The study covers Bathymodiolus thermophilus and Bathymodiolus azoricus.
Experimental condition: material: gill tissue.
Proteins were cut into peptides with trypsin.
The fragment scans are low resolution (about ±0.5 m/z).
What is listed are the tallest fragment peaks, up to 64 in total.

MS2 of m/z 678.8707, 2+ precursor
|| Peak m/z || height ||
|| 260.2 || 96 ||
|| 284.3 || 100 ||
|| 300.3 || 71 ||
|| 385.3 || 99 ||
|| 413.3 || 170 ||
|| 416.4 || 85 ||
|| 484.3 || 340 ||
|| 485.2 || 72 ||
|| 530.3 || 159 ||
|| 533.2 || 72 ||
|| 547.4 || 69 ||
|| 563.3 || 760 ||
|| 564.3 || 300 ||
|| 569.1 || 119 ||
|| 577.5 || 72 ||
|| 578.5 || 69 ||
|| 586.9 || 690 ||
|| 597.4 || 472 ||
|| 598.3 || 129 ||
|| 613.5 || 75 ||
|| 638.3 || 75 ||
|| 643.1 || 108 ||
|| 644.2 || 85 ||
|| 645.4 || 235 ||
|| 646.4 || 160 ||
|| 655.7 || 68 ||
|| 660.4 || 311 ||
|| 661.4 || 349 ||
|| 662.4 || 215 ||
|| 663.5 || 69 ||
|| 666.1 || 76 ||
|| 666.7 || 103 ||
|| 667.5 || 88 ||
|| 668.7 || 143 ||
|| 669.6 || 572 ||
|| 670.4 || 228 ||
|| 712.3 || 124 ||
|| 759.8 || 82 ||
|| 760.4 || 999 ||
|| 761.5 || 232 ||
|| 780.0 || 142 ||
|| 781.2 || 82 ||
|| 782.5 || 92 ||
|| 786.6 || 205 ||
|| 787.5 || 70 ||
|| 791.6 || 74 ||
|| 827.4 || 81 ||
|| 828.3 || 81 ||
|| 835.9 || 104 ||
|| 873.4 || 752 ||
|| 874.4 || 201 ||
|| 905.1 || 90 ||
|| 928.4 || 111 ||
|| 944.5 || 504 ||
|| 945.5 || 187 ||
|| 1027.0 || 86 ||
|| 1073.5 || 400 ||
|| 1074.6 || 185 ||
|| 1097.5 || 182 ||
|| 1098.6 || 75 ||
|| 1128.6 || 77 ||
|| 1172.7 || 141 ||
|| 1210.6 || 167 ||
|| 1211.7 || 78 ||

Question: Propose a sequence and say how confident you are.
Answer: {"AIVEAIDDNGVLK": "near certain, 99%"}

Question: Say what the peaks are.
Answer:
y2	260.2
y4	416.4
y5	530.3
y6	645.4
y7	760.4
y8	873.4
y9	944.5
y10	1073.5
y11	1172.7
y11^2	586.9
b3	284.3
b4	413.3
b5	484.3
b6	597.4
b7	712.3
b8	827.4
b11	1097.5
b12	1210.6
a4	385.3
precursor-18^2	669.6
b5 isotope	485.2
b6 isotope	598.3
y7 isotope	761.5
y8 isotope	874.4
y9 isotope	945.5
y10 isotope	1074.6
b11 isotope	1098.6
b12 isotope	1211.7

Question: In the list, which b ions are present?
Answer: b3, b4, b5, b6, b7, b8, b11 and b12.

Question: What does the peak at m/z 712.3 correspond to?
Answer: m/z 712.3 is due to b7, that is, the first 7 residues (AIVEAID), charge 1+.

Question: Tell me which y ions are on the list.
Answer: y2, y4, y5, y6, y7, y8, y9, y10 and y11.

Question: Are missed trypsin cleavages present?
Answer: No missed sites.